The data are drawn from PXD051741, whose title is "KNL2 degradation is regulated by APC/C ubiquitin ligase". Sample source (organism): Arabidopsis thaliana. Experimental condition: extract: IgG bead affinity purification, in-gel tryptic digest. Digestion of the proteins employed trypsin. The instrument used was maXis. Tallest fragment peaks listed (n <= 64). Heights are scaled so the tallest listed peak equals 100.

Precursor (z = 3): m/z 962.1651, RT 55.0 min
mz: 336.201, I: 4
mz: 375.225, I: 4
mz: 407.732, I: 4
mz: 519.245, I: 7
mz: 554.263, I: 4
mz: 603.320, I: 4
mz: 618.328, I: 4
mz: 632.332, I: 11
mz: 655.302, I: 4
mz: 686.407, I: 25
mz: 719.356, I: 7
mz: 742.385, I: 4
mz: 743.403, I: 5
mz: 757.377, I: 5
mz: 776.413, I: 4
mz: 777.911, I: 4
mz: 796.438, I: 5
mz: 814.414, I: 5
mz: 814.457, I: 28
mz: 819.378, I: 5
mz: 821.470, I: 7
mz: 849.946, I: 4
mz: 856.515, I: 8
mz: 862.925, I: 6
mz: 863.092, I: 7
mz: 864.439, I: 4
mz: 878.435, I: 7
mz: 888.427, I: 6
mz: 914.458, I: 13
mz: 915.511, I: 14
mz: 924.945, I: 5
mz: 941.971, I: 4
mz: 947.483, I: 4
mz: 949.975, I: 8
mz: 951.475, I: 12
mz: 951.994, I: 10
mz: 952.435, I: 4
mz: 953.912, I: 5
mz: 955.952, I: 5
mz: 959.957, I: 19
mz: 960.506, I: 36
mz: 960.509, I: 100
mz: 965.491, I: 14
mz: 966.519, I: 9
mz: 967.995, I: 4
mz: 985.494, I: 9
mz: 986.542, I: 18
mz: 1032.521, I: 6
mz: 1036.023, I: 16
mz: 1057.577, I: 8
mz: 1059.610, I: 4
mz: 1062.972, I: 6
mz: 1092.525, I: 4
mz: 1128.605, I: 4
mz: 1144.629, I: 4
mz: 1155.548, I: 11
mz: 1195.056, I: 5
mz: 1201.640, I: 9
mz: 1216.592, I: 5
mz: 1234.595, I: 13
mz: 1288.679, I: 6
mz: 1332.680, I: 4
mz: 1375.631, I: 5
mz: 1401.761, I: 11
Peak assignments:
618.328  y5
814.457  y7
407.732  y7^2
915.511  y8
986.542  y9
1057.577  y10
1128.605  y11
1032.521  y19^2
336.201  b3
821.470  b8
814.414  b15^2
914.458  b17^2
949.975  b18^2
985.494  b19^2
1036.023  b20^2
1216.592  y23-H2O^2
Suggested sequence: VHVVPAFAPYYSPQAEAAATPVLC[+57.0215]VAR
Assignment confidence: good
PTMs: carbamidomethylation on C24; Monoisotopic mass: 2883.4742 Da; Matched intensity: 25%; Backbone bonds with an ion: 9 of 26; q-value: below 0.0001